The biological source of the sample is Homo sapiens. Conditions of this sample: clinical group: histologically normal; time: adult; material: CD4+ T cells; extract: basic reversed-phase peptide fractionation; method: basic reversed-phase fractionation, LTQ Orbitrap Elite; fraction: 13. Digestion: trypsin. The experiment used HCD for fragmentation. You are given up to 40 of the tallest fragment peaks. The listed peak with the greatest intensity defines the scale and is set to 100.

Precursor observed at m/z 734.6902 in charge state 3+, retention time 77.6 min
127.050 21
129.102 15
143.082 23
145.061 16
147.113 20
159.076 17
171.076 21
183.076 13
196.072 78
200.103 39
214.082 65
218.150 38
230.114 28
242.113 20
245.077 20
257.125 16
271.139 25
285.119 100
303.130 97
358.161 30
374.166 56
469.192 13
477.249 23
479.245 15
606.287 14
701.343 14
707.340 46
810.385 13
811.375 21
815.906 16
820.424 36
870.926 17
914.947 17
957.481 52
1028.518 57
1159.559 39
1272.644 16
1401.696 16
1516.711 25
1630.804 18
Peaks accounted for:
y1+ +K	147.113
y2+ +A	218.150
y4+ +MQ	477.249
y5+ +E	606.287
y6+ +T	707.340
y7+ +L	820.424
y8+ +H	957.481
y8++	479.245
y9+ +A	1028.518
y10+ +M	1159.559
y11+ +L	1272.644
y12+ +E	1401.696
y12++	701.343
y13+ +D	1516.711
y16++ +AQL	914.947
b1+ +[Carbamyl]-T	145.061
b3+ +SA	303.130
b4+ +A	374.166
y1-H2O+	129.102
y15-NH3++	870.926
b2-H2O+	214.082
b3-H2O+	285.119
int AA	143.082
int SA	159.076
int AQ	200.103
int SAA	230.114
int DE	245.077
int AAQ	271.139
int LDE	358.161
Proposed sequence: [Carbamyl]-TSAAAQLDELMAHLTEMQAK 99%
Modifications: carbamylation on the N-terminus
Mass error: +1.4 ppm
From protein: Leupaxin (LPXN, O60711)
Position in protein: 87-106
Neutral mass: 2201.049 Da
Residues whose order the peaks leave open: S2-A3, A5-L7, M17-Q18